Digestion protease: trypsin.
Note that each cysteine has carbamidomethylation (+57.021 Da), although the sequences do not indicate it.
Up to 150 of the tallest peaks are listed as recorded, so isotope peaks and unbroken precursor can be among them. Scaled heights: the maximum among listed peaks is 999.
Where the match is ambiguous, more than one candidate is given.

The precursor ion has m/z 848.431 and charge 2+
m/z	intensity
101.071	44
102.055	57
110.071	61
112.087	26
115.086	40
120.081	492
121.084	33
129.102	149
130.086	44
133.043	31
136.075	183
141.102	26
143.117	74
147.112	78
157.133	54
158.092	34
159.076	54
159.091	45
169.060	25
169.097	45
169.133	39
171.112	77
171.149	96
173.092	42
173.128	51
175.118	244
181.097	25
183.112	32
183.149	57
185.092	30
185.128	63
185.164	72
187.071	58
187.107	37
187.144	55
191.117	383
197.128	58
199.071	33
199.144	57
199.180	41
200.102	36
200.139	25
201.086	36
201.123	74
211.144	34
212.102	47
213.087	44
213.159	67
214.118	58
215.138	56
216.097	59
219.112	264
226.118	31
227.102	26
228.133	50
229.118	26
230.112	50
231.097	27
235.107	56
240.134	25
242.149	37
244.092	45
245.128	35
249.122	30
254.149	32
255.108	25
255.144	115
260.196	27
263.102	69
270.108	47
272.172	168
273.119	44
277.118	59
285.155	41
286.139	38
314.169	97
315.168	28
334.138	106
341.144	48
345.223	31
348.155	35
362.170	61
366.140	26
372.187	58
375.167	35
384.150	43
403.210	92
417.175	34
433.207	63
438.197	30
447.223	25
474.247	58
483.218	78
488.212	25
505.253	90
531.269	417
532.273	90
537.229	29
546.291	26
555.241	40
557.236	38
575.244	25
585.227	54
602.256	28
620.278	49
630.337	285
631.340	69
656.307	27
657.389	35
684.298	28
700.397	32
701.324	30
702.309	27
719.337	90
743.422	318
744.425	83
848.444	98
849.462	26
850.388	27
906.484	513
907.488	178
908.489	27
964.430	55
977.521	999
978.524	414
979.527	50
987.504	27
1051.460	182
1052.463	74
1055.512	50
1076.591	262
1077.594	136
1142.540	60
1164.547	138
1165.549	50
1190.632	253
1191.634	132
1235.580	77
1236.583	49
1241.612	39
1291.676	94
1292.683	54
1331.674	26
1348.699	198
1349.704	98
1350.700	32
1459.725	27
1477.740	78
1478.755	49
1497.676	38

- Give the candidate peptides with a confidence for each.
  AFEGTNVAYLVGAMPR
How sure: 0.99

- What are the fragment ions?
  102.055 [E immonium], 112.087 [R-17 immonium], 120.081 [F immonium], 121.084 [F immonium isotope], 136.075 [Y immonium], 143.117 [internal VA-28], 158.092 [y1-17], 159.076 [internal GT], 169.060 [internal EG-18], 171.112 [internal VA], 175.118 [y1], 185.164 [internal LV-28], 187.071 [internal EG], 191.117 [a2], 213.159 [internal LV], 214.118 [internal NV], 216.097 [internal TN], 219.112 [b2], 228.133 [internal VGA], 235.107 [internal AY], 249.122 [internal FE-28], 255.108 [internal GTN-18], 255.144 [y2-17], 272.172 [y2], 273.119 [internal GTN], 277.118 [internal FE], 285.155 [internal NVA], 315.168 [internal TNV], 334.138 [internal FEG], 348.155 [b3], 372.187 [internal GTNV], 403.210 [y3], 474.247 [y4], 488.212 [b5-18], 531.269 [y5], 532.273 [y5 isotope], 602.256 [b6-18], 630.337 [y6], 631.340 [y6 isotope], 701.324 [b7-18], 702.309 [b7-17], 719.337 [b7], 743.422 [y7], 744.425 [y7 isotope], 906.484 [y8], 907.488 [y8 isotope], 908.489 [y8 2nd isotope], 977.521 [y9], 978.524 [y9 isotope], 979.527 [y9 2nd isotope], 1076.591 [y10], 1077.594 [y10 isotope], 1190.632 [y11], 1191.634 [y11 isotope], 1291.676 [y12], 1292.683 [y12 isotope], 1331.674 [y13-17], 1348.699 [y13], 1349.704 [y13 isotope], 1350.700 [y13 2nd isotope], 1459.725 [y14-18], 1477.740 [y14], 1478.755 [y14 isotope]

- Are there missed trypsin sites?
  None.

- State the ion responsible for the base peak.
  m/z 977.521 = y9; the last 9 residues (AYLVGAMPR), charge 1+.

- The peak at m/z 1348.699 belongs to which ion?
  The m/z 1348.699 peak is y13, meaning the last 13 residues (GTNVAYLVGAMPR), charge 1+.

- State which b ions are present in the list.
  b2, b3 and b7.